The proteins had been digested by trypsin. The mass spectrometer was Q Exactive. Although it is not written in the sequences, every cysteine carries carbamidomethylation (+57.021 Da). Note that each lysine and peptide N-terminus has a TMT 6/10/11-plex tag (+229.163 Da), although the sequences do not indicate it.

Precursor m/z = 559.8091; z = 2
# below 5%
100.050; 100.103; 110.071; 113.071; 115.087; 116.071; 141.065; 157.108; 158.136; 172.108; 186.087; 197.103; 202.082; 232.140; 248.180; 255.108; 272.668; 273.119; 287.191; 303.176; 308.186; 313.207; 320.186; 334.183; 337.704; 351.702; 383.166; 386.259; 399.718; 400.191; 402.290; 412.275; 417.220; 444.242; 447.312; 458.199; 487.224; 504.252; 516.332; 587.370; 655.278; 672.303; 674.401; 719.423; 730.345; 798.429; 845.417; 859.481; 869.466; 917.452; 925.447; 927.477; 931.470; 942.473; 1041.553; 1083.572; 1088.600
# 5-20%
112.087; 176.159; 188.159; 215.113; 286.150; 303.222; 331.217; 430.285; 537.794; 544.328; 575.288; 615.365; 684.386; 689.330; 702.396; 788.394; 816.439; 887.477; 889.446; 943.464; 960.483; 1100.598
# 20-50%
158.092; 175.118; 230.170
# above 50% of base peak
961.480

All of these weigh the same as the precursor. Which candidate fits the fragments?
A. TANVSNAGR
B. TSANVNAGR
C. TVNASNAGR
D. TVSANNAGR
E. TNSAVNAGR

C fits best.

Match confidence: near certain
Marked peaks:
175.12: y1
232.14: y2
303.18: y3
417.22: y4
504.25: y5
575.29: y6
689.33: y7
788.39: y8
331.22: b1
430.29: b2
544.33: b3
615.37: b4
702.40: b5
816.44: b6
887.48: b7
157.11: y1-H2O
158.09: y1-NH3
215.11: y2-NH3
286.15: y3-NH3
400.19: y4-NH3
487.22: y5-NH3
672.30: y7-NH3
412.28: b2-H2O
684.39: b5-H2O
798.43: b6-H2O
869.47: b7-H2O
927.48: b8-NH3
303.22: a1
402.29: a2
516.33: a3
587.37: a4
674.40: a5
859.48: a7
186.09: int NA
202.08: int SN
255.11: int NAS-H2O
273.12: int NAS
112.09: immonium R-NH3
230.17: intact tag